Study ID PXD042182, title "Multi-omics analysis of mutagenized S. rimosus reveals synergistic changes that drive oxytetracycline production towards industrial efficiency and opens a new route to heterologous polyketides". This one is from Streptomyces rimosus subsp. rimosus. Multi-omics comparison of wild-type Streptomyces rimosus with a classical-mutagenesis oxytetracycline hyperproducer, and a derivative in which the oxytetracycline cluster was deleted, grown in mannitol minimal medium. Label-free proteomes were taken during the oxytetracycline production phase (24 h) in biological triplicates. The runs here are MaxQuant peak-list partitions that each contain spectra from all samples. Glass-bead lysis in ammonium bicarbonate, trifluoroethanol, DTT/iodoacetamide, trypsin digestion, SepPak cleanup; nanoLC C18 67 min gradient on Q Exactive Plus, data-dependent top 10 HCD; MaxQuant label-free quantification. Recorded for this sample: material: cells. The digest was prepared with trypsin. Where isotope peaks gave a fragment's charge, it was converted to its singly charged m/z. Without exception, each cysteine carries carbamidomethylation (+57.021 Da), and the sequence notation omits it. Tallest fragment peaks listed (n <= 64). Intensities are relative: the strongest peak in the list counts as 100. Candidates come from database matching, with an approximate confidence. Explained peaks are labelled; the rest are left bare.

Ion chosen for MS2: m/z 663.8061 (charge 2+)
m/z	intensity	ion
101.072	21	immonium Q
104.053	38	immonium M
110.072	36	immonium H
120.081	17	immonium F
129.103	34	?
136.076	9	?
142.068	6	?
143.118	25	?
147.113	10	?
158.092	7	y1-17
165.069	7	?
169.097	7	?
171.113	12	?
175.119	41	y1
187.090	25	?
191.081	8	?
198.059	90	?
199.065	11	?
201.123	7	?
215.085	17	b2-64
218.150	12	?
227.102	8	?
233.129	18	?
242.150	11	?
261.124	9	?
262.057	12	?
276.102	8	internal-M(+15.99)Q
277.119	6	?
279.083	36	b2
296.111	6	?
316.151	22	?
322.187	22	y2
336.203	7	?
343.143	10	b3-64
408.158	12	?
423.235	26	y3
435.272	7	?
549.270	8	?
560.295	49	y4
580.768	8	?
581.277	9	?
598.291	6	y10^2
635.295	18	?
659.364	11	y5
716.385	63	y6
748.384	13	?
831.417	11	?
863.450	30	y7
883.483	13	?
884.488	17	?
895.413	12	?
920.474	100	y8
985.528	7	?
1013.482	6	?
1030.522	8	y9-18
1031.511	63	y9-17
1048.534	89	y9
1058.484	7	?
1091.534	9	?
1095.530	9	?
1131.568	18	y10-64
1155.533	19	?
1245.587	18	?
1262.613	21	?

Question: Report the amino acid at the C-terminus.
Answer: It is arginine (R).

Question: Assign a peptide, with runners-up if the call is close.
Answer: MM(+15.99)QGFGVHTFR, high

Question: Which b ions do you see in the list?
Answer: b2.

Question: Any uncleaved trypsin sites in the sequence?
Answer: There are none.

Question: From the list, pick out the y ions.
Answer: y1, y2, y3, y4, y5, y6, y7, y8, y9 and y10.

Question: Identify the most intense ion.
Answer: m/z 920.474 is labelled y8, which refers to the last 8 residues (GFGVHTFR), charge 1+.